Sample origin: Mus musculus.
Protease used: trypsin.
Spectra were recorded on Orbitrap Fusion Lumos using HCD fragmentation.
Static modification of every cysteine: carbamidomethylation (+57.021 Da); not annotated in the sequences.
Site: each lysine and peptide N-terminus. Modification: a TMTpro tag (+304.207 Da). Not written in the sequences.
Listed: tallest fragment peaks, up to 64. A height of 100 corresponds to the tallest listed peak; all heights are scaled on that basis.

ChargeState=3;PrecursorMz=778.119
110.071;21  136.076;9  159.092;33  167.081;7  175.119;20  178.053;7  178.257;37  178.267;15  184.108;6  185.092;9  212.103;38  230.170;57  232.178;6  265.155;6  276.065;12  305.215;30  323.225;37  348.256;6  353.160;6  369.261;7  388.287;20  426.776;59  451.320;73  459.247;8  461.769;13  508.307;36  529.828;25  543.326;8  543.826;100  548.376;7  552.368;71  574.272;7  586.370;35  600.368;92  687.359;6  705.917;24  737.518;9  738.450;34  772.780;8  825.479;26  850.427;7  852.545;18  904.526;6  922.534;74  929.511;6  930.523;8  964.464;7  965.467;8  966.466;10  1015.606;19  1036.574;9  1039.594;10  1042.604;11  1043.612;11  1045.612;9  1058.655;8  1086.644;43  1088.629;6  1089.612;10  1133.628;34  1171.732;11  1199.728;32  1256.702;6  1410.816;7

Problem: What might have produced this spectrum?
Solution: {"KDYALPNPSWTK": 0.99}

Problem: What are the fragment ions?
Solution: {"136.076": "imm Y", "159.092": "imm W", "167.081": "int(PS-H2O)", "184.108": "int(PN-CO)", "185.092": "int(PS)", "212.103": "int(PN)", "305.215": "tag ion", "369.261": "b1++", "426.776": "b2++", "451.320": "y1", "461.769": "y5++", "508.307": "b3++", "543.826": "b4++", "552.368": "y2", "600.368": "b5++", "705.917": "b7++", "737.518": "b1", "738.450": "y3", "825.479": "y4", "852.545": "b2", "904.526": "y5-H2O", "922.534": "y5", "1015.606": "b3", "1036.574": "y6", "1058.655": "a4", "1086.644": "b4", "1133.628": "y7", "1171.732": "a5", "1199.728": "b5", "1410.816": "b7"}

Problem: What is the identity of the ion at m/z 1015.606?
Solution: m/z 1015.606 = b3; the first 3 residues (KDY), charge 1+.

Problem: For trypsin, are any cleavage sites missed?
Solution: Number missed: 1, directly after K1.

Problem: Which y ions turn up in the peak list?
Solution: y1, y2, y3, y4, y5, y6 and y7.

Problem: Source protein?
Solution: Acyl-coenzyme A thioesterase THEM4 (Them4, Q3UUI3), residues 35 to 46.